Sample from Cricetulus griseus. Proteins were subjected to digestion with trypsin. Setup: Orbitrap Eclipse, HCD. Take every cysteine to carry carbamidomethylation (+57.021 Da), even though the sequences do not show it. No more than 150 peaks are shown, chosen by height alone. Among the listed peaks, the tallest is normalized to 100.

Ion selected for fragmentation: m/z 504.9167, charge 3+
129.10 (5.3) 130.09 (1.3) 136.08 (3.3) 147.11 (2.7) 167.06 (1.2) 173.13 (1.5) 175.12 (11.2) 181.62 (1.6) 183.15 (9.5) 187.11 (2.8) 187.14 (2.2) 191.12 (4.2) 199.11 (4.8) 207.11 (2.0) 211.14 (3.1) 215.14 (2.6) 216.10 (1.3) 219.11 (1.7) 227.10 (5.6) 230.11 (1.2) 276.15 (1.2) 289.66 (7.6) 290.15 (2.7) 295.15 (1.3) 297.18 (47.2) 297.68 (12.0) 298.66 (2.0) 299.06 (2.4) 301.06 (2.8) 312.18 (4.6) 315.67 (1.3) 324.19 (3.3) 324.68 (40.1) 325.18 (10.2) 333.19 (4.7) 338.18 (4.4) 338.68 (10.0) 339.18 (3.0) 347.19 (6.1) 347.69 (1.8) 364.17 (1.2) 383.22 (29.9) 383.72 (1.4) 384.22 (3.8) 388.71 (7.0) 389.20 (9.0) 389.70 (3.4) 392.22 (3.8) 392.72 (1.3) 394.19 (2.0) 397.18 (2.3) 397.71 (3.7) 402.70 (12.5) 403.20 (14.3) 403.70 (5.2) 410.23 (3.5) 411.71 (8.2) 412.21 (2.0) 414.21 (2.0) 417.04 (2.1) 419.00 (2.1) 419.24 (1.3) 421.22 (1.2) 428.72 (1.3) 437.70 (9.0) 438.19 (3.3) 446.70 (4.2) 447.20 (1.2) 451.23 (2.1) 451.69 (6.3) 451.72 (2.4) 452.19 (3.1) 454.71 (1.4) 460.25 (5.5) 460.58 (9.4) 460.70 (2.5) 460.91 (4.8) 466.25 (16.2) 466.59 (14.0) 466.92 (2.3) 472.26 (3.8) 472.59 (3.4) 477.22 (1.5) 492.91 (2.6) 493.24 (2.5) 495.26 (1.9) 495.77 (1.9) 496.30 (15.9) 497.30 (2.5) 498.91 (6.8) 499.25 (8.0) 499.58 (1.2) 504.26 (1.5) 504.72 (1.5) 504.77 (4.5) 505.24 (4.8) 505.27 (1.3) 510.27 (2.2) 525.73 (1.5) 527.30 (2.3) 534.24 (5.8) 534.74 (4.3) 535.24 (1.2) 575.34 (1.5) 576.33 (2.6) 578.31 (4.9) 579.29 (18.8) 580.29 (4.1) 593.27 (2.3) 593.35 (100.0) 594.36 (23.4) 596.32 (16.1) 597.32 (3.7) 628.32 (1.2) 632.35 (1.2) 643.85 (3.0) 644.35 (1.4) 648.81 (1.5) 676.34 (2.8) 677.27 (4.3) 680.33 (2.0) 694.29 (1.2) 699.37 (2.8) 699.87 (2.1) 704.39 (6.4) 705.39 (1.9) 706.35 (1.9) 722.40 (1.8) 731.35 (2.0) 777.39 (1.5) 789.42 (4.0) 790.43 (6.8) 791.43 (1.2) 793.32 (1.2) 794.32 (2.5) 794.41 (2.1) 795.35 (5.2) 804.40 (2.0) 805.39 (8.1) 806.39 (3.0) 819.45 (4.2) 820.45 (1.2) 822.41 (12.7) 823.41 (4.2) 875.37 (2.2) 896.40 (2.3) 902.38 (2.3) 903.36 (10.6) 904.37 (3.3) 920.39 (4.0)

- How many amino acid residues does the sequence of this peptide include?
  A total of 12 residues.

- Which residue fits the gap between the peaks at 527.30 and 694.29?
  The spacing comes out at 166.99. That corresponds to serine (S) with phosphorylation, residue mass 167.00.

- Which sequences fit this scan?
  QERLS(+79.97)PEPIAHR
Confidence: high

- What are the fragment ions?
  y(1) (175.12) | y(2) (312.18) | y(3) (383.22) | y(4) (496.30) | y(5) (593.35) | y(5)^2 (297.18) | y(6) (722.40) | y(7) (819.45) | y(7)^2 (410.23) | y(10)^2 (628.32) | b(3) (414.21) | b(4) (527.30) | b(5) (694.29) | b(7) (920.39) | b(7)^2 (460.70) | y(2)-NH3 (295.15) | y(5)-NH3 (576.33) | y(6)-H2O (704.39) | y(11)-H3PO4^2 (643.85) | b(3)-NH3 (397.18) | b(4)-NH3 (510.27) | b(5)-H3PO4 (596.32) | b(5)-NH3 (677.27) | b(5)-H3PO4^2 (298.66) | b(6)-H3PO4^2 (347.19) | b(7)-H3PO4 (822.41) | b(7)-H2O (902.38) | b(7)-NH3 (903.36) | b(7)-H3PO4^2 (411.71) | b(7)-H2O^2 (451.69) | a(2) (230.11) | parent-H3PO4^3 (472.26) | parent-H2O^3 (498.91) | parent-NH3^3 (499.25) | int(PI-CO) (183.15) | int(PE-CO) (199.11) | int(PI) (211.14) | int(PE) (227.10) | int(PIAH) (419.24) | y(5)^2 isotope (297.68) | b(6)-H3PO4^2 isotope (347.69) | y(3) isotope (384.22) | b(7)-H3PO4^2 isotope (412.21) | b(7)-H2O^2 isotope (452.19) | parent-H3PO4^3 isotope (472.59) | y(4) isotope (497.30) | parent-NH3^3 isotope (499.58) | y(5) isotope (594.36) | b(5)-H3PO4 isotope (597.32) | y(11)-H3PO4^2 isotope (644.35) | y(6)-H2O isotope (705.39) | y(7) isotope (820.45) | b(7)-H3PO4 isotope (823.41) | b(7)-NH3 isotope (904.37)

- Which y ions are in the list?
  y1, y2, y3, y4, y5, y6, y7 and y10.